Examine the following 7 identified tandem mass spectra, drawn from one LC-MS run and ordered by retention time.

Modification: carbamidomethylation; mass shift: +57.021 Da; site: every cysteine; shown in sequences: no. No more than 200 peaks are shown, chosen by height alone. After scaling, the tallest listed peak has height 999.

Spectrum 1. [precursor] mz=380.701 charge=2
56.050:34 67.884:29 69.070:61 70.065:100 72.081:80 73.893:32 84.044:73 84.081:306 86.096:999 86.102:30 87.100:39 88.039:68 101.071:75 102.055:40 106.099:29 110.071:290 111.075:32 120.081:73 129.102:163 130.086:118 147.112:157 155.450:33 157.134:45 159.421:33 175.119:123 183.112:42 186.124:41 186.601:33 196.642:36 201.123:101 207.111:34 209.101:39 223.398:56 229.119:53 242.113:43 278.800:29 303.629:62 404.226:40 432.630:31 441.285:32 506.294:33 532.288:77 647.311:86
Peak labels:
y1	175.119
y3	404.226
y5	532.288
y6	647.311
b2	229.119
a2	201.123
immonium Q-NH3	84.044
immonium L/I	86.096
immonium D	88.039
immonium Q	101.071
immonium L/I isotope	87.100
First choice: LDAGTQR (prob. 90%)
Theoretical neutral mass: 759.3875 Da
Backbone bonds with an ion: 4 of 6
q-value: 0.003
Protein's organism: Homo sapiens

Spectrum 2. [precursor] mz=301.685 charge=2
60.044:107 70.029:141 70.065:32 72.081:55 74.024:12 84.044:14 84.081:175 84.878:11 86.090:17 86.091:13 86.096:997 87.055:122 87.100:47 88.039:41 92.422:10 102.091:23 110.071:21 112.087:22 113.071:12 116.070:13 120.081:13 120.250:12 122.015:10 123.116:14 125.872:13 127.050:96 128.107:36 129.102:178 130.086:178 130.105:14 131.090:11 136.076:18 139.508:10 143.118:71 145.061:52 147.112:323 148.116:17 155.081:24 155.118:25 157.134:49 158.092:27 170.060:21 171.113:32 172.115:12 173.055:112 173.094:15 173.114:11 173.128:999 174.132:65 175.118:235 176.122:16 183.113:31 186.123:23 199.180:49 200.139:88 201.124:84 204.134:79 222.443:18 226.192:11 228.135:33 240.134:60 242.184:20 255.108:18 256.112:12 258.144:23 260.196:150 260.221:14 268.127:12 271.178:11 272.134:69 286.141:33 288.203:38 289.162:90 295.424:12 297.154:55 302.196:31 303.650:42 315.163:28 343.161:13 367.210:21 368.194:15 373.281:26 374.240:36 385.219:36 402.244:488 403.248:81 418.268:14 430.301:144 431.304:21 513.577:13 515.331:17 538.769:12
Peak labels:
y1	147.112
y2	204.134
b2	200.139
b3	271.178
y1-H2O	129.102
y1-NH3	130.086
y2-H2O	186.123
y3-NH3	258.144
y4-NH3	315.163
b2-NH3	183.113
immonium K-NH3	84.081
y1-H2O isotope	130.105
y1-NH3 isotope	131.090
y1 isotope	148.116
First choice: KAAGAGK (prob. 85%)
Theoretical neutral mass: 601.3548 Da
Backbone bonds with an ion: 4 of 6
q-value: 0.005

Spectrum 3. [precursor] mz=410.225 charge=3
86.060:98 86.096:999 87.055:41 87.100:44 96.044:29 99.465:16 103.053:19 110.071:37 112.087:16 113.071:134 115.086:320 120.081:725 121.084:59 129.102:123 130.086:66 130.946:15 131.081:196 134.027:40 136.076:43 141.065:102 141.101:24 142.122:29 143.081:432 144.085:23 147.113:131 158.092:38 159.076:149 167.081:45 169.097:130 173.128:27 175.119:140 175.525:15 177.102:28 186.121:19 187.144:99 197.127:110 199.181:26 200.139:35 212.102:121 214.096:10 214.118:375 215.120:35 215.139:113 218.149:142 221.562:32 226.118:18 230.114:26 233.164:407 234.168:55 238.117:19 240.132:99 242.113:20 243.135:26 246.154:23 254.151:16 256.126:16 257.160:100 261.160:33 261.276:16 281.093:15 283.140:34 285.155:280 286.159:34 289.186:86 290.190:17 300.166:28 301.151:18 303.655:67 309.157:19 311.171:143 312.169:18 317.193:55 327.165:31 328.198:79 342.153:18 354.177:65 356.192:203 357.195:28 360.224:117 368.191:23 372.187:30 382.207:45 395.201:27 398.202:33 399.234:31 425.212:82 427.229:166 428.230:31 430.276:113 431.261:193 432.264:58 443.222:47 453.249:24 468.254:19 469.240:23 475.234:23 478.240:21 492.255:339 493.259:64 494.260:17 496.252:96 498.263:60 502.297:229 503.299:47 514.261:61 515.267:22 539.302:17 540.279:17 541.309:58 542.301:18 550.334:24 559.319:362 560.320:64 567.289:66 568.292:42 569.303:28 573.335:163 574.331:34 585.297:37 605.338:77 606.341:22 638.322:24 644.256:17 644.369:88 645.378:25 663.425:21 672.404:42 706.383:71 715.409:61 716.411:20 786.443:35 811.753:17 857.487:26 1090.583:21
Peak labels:
y1	175.119
y5	644.369
y6	715.409
y7	786.443
y8	857.487
b2	230.114
b3	301.151
b4	372.187
b5	443.222
b6	514.261
b7	585.297
y1-NH3	158.092
y11-NH3++	542.301
b2-H2O	212.102
b3-H2O	283.140
b4-H2O	354.177
b5-H2O	425.212
b6-H2O	496.252
b7-H2O	567.289
AAA internal	214.118
AAAA internal	285.155
immonium L/I	86.096
immonium R-NH3	112.087
immonium L/I isotope	87.100
AAA internal isotope	215.120
AAAA internal isotope	286.159
b6 isotope	515.267
b7-H2O isotope	568.292
y6 isotope	716.411
First choice: QTAAAAALVEQR (prob. 99%)
Theoretical neutral mass: 1227.6571 Da
Backbone bonds with an ion: 7 of 11
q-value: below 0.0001
Protein's organism: Caenorhabditis elegans
Likely interfering peptide: FIEIAAR [z=2] - y2 246.154, b2 261.160, y3 317.193, y4 430.276, y5 559.319, y6 672.404

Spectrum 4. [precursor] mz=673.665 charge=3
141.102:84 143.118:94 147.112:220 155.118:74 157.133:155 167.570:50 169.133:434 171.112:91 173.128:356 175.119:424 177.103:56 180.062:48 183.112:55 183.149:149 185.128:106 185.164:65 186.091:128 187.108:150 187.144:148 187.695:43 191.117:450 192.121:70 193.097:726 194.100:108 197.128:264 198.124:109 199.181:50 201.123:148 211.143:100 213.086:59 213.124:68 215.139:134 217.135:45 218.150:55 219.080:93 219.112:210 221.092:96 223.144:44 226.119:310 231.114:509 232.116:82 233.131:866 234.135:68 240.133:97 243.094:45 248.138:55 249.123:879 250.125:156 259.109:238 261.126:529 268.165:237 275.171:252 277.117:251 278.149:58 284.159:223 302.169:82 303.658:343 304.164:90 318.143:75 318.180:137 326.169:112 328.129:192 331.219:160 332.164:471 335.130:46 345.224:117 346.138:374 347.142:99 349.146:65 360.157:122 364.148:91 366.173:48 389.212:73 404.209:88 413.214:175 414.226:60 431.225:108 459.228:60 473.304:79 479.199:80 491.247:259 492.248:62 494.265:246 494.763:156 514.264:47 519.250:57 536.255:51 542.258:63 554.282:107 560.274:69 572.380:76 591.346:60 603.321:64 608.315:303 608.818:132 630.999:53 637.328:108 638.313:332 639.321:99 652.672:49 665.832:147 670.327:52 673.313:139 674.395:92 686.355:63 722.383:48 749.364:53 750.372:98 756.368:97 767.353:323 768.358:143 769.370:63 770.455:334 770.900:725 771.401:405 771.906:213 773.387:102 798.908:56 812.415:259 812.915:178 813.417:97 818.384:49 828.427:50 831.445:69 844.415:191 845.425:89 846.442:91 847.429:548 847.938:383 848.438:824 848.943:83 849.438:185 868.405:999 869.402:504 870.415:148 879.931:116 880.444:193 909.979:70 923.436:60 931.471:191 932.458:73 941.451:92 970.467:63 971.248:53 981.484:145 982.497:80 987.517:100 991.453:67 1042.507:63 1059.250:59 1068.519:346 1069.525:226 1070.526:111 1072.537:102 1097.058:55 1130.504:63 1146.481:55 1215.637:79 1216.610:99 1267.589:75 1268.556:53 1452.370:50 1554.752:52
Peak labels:
y1	175.119
y2	331.219
y5	686.355
y6	773.387
y8	987.517
y8++	494.265
y10	1215.637
y10++	608.315
y11++	665.832
y13++	770.900
y14++	844.415
y15++	879.931
b2	261.126
b3	332.164
b4	479.199
y6-NH3	756.368
y14-CH4SO++	812.415
y15-CH4SO++	847.938
b2-CH4SO	197.128
b3-CH4SO	268.165
b10-CH4SO	1069.525
a2	233.131
TLS-H2O internal	284.159
TLS internal	302.169
PID internal	326.169
PIDLD internal	554.282
a2 isotope	234.135
y8++ isotope	494.763
y10++ isotope	608.818
y13++ isotope	771.401
y13++ 2nd isotope	771.906
y14-CH4SO++ isotope	812.915
y14-CH4SO++ 2nd isotope	813.417
b10-CH4SO isotope	1070.526
First choice: M[Oxidation]LAM[Oxidation]PIDLDTLSPEERR (prob. 99%)
Theoretical neutral mass: 2017.9813 Da
Backbone bonds with an ion: 10 of 16
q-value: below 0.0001
Protein's organism: Homo sapiens
Likely interfering peptide: EFSITEFSEGAK [z=2] - y1 147.112, y2 218.150, y3 275.171, b2 277.117, b3 364.148, y5 491.247, y6 638.313, y7 767.353, y8 868.405, y9 981.484, y10 1068.519

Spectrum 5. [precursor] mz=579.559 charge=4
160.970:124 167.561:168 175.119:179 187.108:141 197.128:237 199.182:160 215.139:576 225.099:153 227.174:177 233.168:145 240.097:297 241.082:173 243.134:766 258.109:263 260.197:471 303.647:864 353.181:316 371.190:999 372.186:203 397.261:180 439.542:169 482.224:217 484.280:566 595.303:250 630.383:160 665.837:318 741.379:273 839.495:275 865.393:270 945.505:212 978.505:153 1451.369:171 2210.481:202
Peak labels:
y2	260.197
y3	397.261
y7	839.495
b2	243.134
b3	371.190
b4	484.280
b6	741.379
y11-H2O++	665.837
b3-H2O	353.181
b5-H2O	595.303
a2	215.139
LL-CO internal	199.182
SH internal	225.099
LL internal	227.174
EQ-H2O internal	240.097
EQ internal	258.109
First choice: IEQLEQLLEENHEIISHIK (prob. 90%)
Theoretical neutral mass: 2314.2169 Da
Backbone bonds with an ion: 7 of 18
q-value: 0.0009
Protein's organism: Homo sapiens

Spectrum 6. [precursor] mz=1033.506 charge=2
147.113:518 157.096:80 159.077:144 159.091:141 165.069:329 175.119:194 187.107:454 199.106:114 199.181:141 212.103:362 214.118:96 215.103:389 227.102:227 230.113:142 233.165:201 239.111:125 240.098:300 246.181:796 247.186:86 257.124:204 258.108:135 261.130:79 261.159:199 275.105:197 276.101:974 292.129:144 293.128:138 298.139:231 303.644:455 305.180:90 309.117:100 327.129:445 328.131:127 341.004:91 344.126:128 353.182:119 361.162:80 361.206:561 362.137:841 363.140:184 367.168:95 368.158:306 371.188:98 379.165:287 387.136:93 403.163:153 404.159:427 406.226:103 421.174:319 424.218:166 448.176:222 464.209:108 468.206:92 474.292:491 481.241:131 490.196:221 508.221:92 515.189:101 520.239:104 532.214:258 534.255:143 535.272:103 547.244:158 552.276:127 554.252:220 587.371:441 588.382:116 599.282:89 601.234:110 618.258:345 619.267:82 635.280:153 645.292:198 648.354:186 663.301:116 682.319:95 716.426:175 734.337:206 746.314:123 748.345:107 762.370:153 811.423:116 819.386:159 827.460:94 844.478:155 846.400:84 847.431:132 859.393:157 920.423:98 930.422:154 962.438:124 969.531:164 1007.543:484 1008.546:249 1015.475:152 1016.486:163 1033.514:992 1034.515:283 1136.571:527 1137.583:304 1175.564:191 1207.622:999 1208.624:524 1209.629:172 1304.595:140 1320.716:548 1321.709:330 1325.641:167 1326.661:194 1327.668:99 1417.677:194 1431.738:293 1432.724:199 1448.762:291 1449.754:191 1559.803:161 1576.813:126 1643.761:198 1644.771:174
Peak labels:
y1	147.113
y2	246.181
y3	361.206
y4	474.292
y5	587.371
y6	716.426
y7	844.478
y8	1007.543
y9	1136.571
y10	1207.622
y11	1320.716
y12	1448.762
y13	1576.813
b2	215.103
b3	362.137
b4	490.196
b5	618.258
b6	746.314
b7	859.393
b8	930.422
y7-NH3	827.460
y12-NH3	1431.738
y13-NH3	1559.803
b3-CH4SO	298.139
b3-H2O	344.126
b5-CH4SO	554.252
b5-NH3	601.234
b6-CH4SO	682.319
a2	187.107
precursor++	1033.514
QE-CO internal	230.113
QE-H2O internal	240.098
QQ internal	257.124
QE internal	258.108
M[Oxidation]Q internal	276.101
YQ internal	292.129
EYQ-H2O internal	403.163
M[Oxidation]QQ internal	404.159
EYQ internal	421.174
YQEL internal	534.255
y2 isotope	247.186
b3 isotope	363.140
y8 isotope	1008.546
y9 isotope	1137.583
y10 isotope	1208.624
y10 2nd isotope	1209.629
y11 isotope	1321.709
y12 isotope	1449.754
First choice: DVM[Oxidation]QQQLAEYQELLDVK (prob. 99%)
Theoretical neutral mass: 2065.0038 Da
Backbone bonds with an ion: 15 of 16
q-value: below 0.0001
Protein's organism: Homo sapiens

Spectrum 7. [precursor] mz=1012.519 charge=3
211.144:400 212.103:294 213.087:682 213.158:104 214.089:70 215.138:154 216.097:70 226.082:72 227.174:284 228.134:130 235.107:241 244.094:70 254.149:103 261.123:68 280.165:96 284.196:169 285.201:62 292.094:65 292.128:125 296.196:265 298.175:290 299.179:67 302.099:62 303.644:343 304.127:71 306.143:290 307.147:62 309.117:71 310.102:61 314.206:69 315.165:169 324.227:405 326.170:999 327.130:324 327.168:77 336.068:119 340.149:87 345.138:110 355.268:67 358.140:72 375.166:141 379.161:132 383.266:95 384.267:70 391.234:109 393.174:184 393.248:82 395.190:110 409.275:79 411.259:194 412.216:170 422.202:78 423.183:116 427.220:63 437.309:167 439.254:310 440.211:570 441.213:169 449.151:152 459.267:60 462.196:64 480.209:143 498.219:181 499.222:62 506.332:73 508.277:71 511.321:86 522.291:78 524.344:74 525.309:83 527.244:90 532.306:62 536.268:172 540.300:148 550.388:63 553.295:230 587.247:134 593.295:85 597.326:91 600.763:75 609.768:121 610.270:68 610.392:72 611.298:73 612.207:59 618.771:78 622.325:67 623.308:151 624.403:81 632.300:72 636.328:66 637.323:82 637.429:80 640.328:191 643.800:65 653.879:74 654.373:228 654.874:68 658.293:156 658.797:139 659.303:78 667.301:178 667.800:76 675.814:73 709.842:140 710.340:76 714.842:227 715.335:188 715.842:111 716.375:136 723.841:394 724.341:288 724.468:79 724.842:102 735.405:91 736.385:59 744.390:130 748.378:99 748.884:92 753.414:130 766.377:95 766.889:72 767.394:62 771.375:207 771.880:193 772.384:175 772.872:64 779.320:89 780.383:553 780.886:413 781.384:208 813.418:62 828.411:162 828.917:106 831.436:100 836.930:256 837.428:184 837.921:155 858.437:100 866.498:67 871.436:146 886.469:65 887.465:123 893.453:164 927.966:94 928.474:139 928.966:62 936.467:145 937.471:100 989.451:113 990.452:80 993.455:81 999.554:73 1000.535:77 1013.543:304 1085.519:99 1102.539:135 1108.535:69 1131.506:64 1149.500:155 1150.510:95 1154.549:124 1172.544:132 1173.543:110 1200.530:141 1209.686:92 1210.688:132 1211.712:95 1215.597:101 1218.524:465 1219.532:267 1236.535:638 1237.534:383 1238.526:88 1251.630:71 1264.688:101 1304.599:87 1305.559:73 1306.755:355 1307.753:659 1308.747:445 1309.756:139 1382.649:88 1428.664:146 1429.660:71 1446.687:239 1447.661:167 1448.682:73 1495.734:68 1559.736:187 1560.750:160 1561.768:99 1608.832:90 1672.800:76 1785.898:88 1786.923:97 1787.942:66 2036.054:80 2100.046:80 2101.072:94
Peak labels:
y3	340.149
y5	498.219
y6	611.298
y9	936.467
b2	244.094
b3	345.138
b9	1149.500
b10	1236.535
b10++	618.771
b11++	667.301
b12	1446.687
b12++	723.841
b13	1559.736
b13++	780.383
b14++	836.930
b15	1785.898
b15++	893.453
b18	2100.046
y4-H2O	379.161
y5-H2O	480.209
y6-H2O	593.295
b2-H2O	226.082
b3-H2O	327.130
b4-H2O	440.211
b5-H2O	587.247
b9-H2O	1131.506
b10-CH4SO	1172.544
b10-H2O	1218.524
b10-H2O++	609.768
b11-H2O++	658.293
b12-H2O	1428.664
b12-H2O++	714.842
b12-NH3++	715.335
b13-H2O++	771.375
b14-CH4SO	1608.832
b14-NH3++	828.411
b16-H2O++	927.966
b16-NH3++	928.474
a2	216.097
LSP-H2O internal	280.165
GFS internal	292.128
LLS-H2O internal	296.196
LSP internal	298.175
TGF internal	306.143
LLS internal	314.206
SLN internal	315.165
PIL internal	324.227
PDI internal	326.170
TGFS internal	393.174
LSPI internal	411.259
SLNP internal	412.216
PILL internal	437.309
PDII internal	439.254
PDIIT internal	540.300
PDIITG internal	597.326
PILLLS internal	637.429
LSP internal isotope	299.179
TGF internal isotope	307.147
b4-H2O isotope	441.213
y5 isotope	499.222
b10-H2O++ isotope	610.270
b11-H2O++ isotope	658.797
b11-H2O++ 2nd isotope	659.303
b11++ isotope	667.800
b12-NH3++ isotope	715.842
b12++ isotope	724.341
b12++ 2nd isotope	724.842
b13-H2O++ isotope	771.880
b13-H2O++ 2nd isotope	772.384
b13++ isotope	780.886
b13++ 2nd isotope	781.384
b14-NH3++ isotope	828.917
b14++ isotope	837.428
y9 isotope	937.471
b9 isotope	1150.510
b10-CH4SO isotope	1173.543
b10-H2O isotope	1219.532
b10 isotope	1237.534
b12-H2O isotope	1429.660
b13 isotope	1560.750
First choice: ENTLM[Oxidation]FM[Oxidation]HLSPILLLSLNPDIITGFSS (prob. 90%)
Theoretical neutral mass: 3034.5395 Da
Backbone bonds with an ion: 13 of 26
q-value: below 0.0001
Protein's organism: Homo sapiens

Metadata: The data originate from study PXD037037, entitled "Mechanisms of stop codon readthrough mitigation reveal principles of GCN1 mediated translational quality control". The study's record names Caenorhabditis elegans and Homo sapiens. The study examines how metazoan cells clear proteins made by stop codon readthrough into the 3′UTR, involving the BAG6 chaperone complex and the ribosome collision sensor GCN1. Proteomics covers affinity pull-downs (GFP-Trap interactome and mRNA pull-down of a YFP reporter) from C. elegans and samples from human HEK293 cells. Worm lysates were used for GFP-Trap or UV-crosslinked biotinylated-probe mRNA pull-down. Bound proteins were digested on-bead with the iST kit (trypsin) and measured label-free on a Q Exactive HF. enzyme=trypsin. Tandem mass spectra were obtained on Q Exactive HF by means of HCD fragmentation.